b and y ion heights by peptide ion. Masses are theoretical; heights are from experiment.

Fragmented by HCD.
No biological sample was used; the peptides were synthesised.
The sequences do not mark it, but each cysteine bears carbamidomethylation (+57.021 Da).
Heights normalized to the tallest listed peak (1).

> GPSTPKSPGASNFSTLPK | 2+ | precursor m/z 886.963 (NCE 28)
• 244.166[1.00] = y2
• 343.161[0.10] = b4
• 568.309[0.10] = b6
• 614.801[0.20] = b13^2
• 655.341[0.30] = b7
• 715.886[0.60] = y14^2
• 766.409[0.10] = y15^2
• 1118.584[0.50] = y11
• 1205.616[0.20] = y12
• 1430.764[0.20] = y14
• 1529.759[0.30] = b16

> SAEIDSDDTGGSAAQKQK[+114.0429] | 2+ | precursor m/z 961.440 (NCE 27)
• 159.076[0.27] = b2
• 261.156[0.52] = y1
• 288.119[1.00] = b3
• 389.214[0.29] = y2
• 401.203[0.23] = b4
• 516.230[0.23] = b5
• 517.309[0.56] = y3
• 603.262[0.09] = b6
• 645.368[0.32] = y4
• 703.829[0.18] = y13^2
• 716.405[0.44] = y5
• 718.289[0.14] = b7
• 761.342[0.24] = y14^2
• 787.442[0.31] = y6
• 817.884[0.51] = y15^2
• 833.316[0.16] = b8
• 874.474[0.18] = y7
• 882.406[0.33] = y16^2
• 931.496[0.26] = y8
• 934.364[0.19] = b9
• 988.517[0.67] = y9
• 991.385[0.11] = b10
• 1048.406[0.07] = b11
• 1089.565[0.49] = y10
• 1204.592[0.34] = y11
• 1206.476[0.09] = b13
• 1277.513[0.13] = b14
• 1319.619[0.26] = y12
• 1405.571[0.13] = b15
• 1406.651[0.52] = y13
• 1521.678[0.67] = y14
• 1661.725[0.19] = b17

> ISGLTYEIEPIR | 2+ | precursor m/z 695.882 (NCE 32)
• 175.119[0.08] = y1
• 201.123[0.15] = b2
• 258.145[0.28] = b3
• 371.229[0.04] = b4
• 385.256[0.32] = y3
• 472.277[0.03] = b5
• 510.772[0.02] = y8^2
• 514.298[0.21] = y4
• 627.382[0.35] = y5
• 635.340[0.01] = b6
• 756.425[0.46] = y6
• 764.383[0.01] = b7
• 919.488[0.71] = y7
• 1020.536[1.00] = y8
• 1133.620[0.08] = y9
• 1190.642[0.35] = y10
• 1277.674[0.37] = y11

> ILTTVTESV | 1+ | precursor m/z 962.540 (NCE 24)
• 205.118[0.04] = y2
• 328.223[0.11] = b3
• 429.271[0.18] = b4
• 435.209[0.16] = y4
• 528.339[1.00] = b5
• 534.277[0.16] = y5
• 629.387[0.41] = b6
• 635.325[0.24] = y6
• 736.372[0.28] = y7
• 758.429[0.74] = b7
• 845.461[0.51] = b8

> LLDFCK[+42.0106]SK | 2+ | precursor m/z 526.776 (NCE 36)
• 147.113[0.03] = y1
• 227.175[0.16] = b2
• 234.145[0.07] = y2
• 342.202[0.08] = b3
• 356.178[0.02] = y5^2
• 404.250[0.26] = y3
• 564.281[0.31] = y4
• 711.349[0.39] = y5
• 826.376[1.00] = y6
• 939.460[0.25] = y7

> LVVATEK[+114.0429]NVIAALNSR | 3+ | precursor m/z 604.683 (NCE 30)
• 175.119[0.02] = y1
• 213.160[0.46] = b2
• 262.151[0.03] = y2
• 312.228[0.10] = b3
• 372.722[0.02] = y7^2
• 376.194[0.12] = y3
• 383.265[0.03] = b4
• 428.250[0.02] = b7^2
• 484.313[0.02] = b5
• 485.272[0.02] = b8^2
• 489.278[0.19] = y4
• 534.806[0.01] = b9^2
• 560.315[0.37] = y5
• 600.346[0.07] = y10^2
• 613.356[0.02] = b6
• 631.352[1.00] = y6
• 664.868[0.03] = y11^2
• 715.392[0.12] = y12^2
• 744.436[0.50] = y7
• 750.910[0.11] = y13^2
• 800.444[0.22] = y14^2
• 843.505[0.09] = y8
• 849.979[0.02] = y15^2
• 855.493[0.03] = b7
• 957.548[0.14] = y9
• 969.536[0.11] = b8
• 1068.605[0.08] = b9
• 1199.686[0.03] = y10